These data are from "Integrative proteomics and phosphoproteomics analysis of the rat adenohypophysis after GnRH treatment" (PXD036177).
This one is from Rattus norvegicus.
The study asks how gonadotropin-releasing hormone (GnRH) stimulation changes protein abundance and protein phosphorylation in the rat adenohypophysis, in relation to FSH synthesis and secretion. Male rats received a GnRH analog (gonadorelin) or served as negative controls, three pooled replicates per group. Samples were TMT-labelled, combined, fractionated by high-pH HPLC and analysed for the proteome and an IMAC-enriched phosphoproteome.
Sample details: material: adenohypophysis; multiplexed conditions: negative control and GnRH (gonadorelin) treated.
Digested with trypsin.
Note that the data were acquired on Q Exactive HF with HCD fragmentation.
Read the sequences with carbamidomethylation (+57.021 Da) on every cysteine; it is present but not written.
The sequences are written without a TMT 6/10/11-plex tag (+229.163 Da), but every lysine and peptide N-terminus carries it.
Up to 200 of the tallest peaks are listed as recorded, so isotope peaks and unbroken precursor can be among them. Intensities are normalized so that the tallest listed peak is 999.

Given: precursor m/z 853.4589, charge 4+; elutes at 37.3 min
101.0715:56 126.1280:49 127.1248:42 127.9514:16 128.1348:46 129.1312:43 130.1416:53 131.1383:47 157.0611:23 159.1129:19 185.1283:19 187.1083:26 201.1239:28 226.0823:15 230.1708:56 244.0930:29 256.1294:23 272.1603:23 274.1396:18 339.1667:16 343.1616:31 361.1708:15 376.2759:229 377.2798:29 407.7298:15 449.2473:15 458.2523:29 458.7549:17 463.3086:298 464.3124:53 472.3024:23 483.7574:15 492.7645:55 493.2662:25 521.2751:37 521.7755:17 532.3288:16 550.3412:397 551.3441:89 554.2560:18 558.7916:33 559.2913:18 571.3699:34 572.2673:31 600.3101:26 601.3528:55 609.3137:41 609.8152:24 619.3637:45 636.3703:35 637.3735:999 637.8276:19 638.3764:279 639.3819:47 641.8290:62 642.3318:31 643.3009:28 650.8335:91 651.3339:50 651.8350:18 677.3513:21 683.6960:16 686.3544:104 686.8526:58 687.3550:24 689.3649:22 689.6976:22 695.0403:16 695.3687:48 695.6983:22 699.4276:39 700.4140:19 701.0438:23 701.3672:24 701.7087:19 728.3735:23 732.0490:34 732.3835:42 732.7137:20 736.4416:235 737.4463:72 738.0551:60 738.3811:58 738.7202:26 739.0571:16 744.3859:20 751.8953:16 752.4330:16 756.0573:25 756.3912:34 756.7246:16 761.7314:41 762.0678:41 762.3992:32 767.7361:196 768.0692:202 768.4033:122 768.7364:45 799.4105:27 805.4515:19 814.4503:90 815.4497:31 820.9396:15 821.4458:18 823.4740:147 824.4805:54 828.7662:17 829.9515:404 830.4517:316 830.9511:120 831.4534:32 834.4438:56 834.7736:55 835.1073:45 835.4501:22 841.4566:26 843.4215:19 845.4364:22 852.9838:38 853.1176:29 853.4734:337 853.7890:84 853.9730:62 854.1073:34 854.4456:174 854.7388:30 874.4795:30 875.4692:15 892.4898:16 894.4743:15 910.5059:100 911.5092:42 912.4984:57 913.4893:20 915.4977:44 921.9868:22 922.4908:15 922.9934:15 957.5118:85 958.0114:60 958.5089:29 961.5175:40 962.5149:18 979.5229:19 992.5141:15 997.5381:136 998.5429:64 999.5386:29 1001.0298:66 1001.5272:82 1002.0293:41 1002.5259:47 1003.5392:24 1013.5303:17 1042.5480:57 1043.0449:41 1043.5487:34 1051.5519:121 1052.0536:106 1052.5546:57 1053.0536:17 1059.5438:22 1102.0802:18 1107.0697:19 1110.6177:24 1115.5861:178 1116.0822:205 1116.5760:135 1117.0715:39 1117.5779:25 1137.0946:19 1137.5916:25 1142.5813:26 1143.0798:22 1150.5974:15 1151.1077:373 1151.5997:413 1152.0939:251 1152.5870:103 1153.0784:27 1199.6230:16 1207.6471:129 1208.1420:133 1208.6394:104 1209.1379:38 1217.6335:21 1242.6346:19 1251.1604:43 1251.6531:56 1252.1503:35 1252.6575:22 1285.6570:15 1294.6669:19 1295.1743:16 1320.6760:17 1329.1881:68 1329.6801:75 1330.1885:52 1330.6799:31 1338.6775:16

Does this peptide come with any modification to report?
No, none.

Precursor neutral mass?
3409.806 Da, obtained as 4 × (m/z − 1.00728).

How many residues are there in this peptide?
Its length is 30 residues.

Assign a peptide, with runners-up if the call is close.
  IEVQDTSGGTTALRPSASTQALSSSVSSSK (0.99)

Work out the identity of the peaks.
y_1 (376.2759); y_2 (463.3086); y_3 (550.3412); y_4 (637.3735); y_5 (736.4416); y_6 (823.4740); y_7 (910.5059); y_8 (997.5381); y_9 (1110.6177); b_2 (472.3024); b_3 (571.3699); b_4 (699.4276); b_5 (814.4503); b_6 (915.4977); b_8 (1059.5438); b_10 (1217.6335); b_14^2 (829.9515); b_16^2 (921.9868); b_17^2 (957.5118); b_18^2 (1001.0298); b_19^2 (1051.5519); b_20^2 (1115.5861); b_21^2 (1151.1077); b_22^2 (1207.6471); b_23^2 (1251.1604); b_24^2 (1294.6669); y_3-H2O (532.3288); y_4-H2O (619.3637); y_7-H2O (892.4898); y_8-H2O (979.5229); b_10-H2O (1199.6230); b_14-H2O^2 (820.9396); b_14-NH3^2 (821.4458); b_16-NH3^2 (913.4893); b_18-NH3^2 (992.5141); b_19-H2O^2 (1042.5480); b_20-NH3^2 (1107.0697); b_21-NH3^2 (1142.5813); b_23-NH3^2 (1242.6346); b_24-H2O^2 (1285.6570); b_25-H2O^2 (1329.1881); internal SV-CO (159.1129); internal AL (185.1283); internal SV (187.1083); internal LS (201.1239); internal QD (244.0930); internal PSA (256.1294); internal ALS (272.1603); internal TTA (274.1396); internal VQD (343.1616); internal SSSV (361.1708); internal PSASTQ (572.2673); imm Q (101.0715); whole tag (230.1708); tag reporter (126.1280); tag reporter (127.1248); tag reporter (128.1348); tag reporter (129.1312); tag reporter (130.1416); tag reporter (131.1383); y_1 iso1 (377.2798); y_2 iso1 (464.3124); y_3 iso1 (551.3441); y_4 iso1 (638.3764); y_4 iso2 (639.3819); y_5 iso1 (737.4463); b_5 iso1 (815.4497); y_6 iso1 (824.4805); b_14^2 iso1 (830.4517); b_14^2 iso2 (830.9511); b_14^2 iso3 (831.4534); y_7 iso1 (911.5092); b_16^2 iso1 (922.4908); b_16^2 iso2 (922.9934); b_17^2 iso1 (958.0114); b_17^2 iso2 (958.5089); y_8 iso1 (998.5429); y_8 iso2 (999.5386); b_18^2 iso1 (1001.5272); b_18^2 iso2 (1002.0293); b_18^2 iso3 (1002.5259); b_19-H2O^2 iso1 (1043.0449); b_19-H2O^2 iso2 (1043.5487); b_19^2 iso1 (1052.0536); b_19^2 iso2 (1052.5546); b_19^2 iso3 (1053.0536); b_20^2 iso1 (1116.0822); b_20^2 iso2 (1116.5760); b_20^2 iso3 (1117.0715); b_21-NH3^2 iso1 (1143.0798); b_21^2 iso1 (1151.5997); b_21^2 iso2 (1152.0939); b_21^2 iso3 (1152.5870); b_22^2 iso1 (1208.1420); b_22^2 iso2 (1208.6394); b_22^2 iso3 (1209.1379); b_23^2 iso1 (1251.6531); b_23^2 iso2 (1252.1503); b_23^2 iso3 (1252.6575); b_24^2 iso1 (1295.1743); b_25-H2O^2 iso1 (1329.6801); b_25-H2O^2 iso2 (1330.1885); b_25-H2O^2 iso3 (1330.6799)

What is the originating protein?
DNA damage-binding protein 1 (Ddb1, Q9ESW0), residues 740 to 769.

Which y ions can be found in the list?
y1, y2, y3, y4, y5, y6, y7, y8 and y9.

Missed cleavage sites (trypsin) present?
No.